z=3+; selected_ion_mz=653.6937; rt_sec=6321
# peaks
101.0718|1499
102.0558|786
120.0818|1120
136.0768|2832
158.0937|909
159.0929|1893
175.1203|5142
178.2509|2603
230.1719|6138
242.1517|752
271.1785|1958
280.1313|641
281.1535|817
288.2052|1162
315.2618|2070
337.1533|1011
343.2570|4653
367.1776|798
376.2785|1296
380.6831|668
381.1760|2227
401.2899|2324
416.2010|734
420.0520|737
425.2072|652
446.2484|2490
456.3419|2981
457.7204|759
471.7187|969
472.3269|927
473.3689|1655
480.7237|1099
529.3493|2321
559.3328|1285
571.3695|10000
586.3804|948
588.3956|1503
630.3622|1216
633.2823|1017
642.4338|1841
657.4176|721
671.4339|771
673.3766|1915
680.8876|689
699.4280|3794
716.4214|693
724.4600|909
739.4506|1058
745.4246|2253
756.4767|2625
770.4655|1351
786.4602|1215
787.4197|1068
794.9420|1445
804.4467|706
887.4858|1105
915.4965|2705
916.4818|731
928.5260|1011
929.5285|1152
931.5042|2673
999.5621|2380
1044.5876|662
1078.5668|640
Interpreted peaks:
  101.0718 imm Q
  102.0558 imm E
  158.0937 y1-17
  159.0929 imm W
  175.1203 y1
  230.1719 whole tag
  271.1785 y2-17
  288.2052 y2
  401.2899 y3
  446.2484 b2
  559.3328 b3
  673.3766 b4
  745.4246 y7
  787.4197 b5
  931.5042 y8
  1044.5876 y9
Match: [TMT6plex]-SELNNQLWASADILR (confidence 0.99)
Theoretical neutral mass: 1958.0424 Da; Precursor mass error: +8.6 ppm; Cleavages seen: 10 of 14; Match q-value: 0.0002; Organism: Desulfitobacterium hafniense; Residues the ladder does not order: S1-E2, A9-D12

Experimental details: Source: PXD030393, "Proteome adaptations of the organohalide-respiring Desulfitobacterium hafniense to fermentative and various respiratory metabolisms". Source organism: Desulfitobacterium hafniense DCB-2. Cell pellets sonicated, SDS-solubilised, FASP digestion with Lys-C/trypsin, TMT10plex labelling, pooled, OFF-Gel fractionation into 12 fractions; nano RP C18 LC on Orbitrap Fusion Lumos, top-speed DDA with HCD. Sample details: strain: DCB-2; material: cells; extract: OFF-Gel peptide fraction; fraction: 01. Enzyme: trypsin. Fragmentation by HCD; spectra measured on Orbitrap Fusion Lumos.